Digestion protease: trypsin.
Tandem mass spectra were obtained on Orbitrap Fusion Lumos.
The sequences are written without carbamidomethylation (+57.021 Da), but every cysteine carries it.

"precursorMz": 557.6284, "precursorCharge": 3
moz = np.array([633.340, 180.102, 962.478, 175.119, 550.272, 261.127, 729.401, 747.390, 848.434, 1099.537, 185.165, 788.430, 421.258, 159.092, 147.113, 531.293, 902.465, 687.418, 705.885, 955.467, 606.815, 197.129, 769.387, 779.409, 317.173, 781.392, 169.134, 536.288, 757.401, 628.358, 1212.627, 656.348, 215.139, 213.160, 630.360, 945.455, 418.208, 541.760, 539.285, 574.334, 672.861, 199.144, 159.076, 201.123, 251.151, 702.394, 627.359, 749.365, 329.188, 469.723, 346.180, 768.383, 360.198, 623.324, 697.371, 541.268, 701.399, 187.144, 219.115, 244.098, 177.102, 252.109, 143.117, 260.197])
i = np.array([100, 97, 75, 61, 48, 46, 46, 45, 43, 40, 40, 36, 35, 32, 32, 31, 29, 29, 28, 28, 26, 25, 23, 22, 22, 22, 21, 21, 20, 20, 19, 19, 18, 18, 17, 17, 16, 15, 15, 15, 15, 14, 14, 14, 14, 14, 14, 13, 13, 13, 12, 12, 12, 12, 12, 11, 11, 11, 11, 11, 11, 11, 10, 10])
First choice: LM(+15.99)VVLHNTNPN(+0.98)FVR (confidence 99%)
PTMs: oxidation on M2 and deamidation on N11; Formula: C74H119N21O21S; Monoisotopic mass: 1669.8610 Da; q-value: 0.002; Residues whose order the peaks leave open: F12-V13
Peak labels: 175.119 -> y(1) +R, 421.258 -> y(3) +FV, 536.288 -> y(4) +N(+0.98), 633.340 -> y(5) +P, 317.173 -> y(5)++, 747.390 -> y(6) +N, 848.434 -> y(7) +T, 962.478 -> y(8) +N, 1099.537 -> y(9) +H, 550.272 -> y(9)++, 1212.627 -> y(10) +L, 606.815 -> y(10)++, 656.348 -> y(11)++ +V, 705.885 -> y(12)++ +V, 779.409 -> y(13)++ +M(+15.99), 261.127 -> b(2) +LM(+15.99), 360.198 -> b(3) +V, 945.455 -> y(8)-NH3, 541.268 -> y(9)-H2O++, 541.760 -> y(9)-NH3++, 697.371 -> y(12)-NH3++, 197.129 -> b(2)-CH4SO, 185.165 -> int VL-CO, 199.144 -> int VV, 213.160 -> int VL, 251.151 -> int LH, 252.109 -> int HN, 346.180 -> int M(+15.99)VV